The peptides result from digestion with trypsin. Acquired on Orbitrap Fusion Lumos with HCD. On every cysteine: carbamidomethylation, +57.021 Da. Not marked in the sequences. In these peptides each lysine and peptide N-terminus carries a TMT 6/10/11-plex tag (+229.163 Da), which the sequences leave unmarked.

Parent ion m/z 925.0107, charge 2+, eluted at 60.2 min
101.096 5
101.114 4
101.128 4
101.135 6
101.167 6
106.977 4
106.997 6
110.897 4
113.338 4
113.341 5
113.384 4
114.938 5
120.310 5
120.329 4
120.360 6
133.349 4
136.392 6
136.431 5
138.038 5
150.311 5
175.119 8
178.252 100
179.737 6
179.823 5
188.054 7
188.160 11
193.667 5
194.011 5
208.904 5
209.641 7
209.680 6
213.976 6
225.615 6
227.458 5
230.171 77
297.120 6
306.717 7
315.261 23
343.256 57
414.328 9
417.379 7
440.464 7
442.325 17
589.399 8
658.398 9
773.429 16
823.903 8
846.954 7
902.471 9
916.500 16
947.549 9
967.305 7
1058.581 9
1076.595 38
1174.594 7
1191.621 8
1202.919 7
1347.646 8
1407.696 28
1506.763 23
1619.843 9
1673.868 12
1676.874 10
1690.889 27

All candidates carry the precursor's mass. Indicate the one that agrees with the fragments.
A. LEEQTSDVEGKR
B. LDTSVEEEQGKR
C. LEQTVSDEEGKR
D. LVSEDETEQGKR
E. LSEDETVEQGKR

(D)

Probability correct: 0.99
Annotated peaks:
175.119,y1
589.399,y3
947.549,y6
1076.595,y7
1191.621,y8
1407.696,y10
1506.763,y11
343.256,b1
442.325,b2
658.398,b4
773.429,b5
902.471,b6
1058.581,y7-H2O
1174.594,y8-NH3
315.261,a1
414.328,a2
916.500,prec-NH3++
230.171,tag ion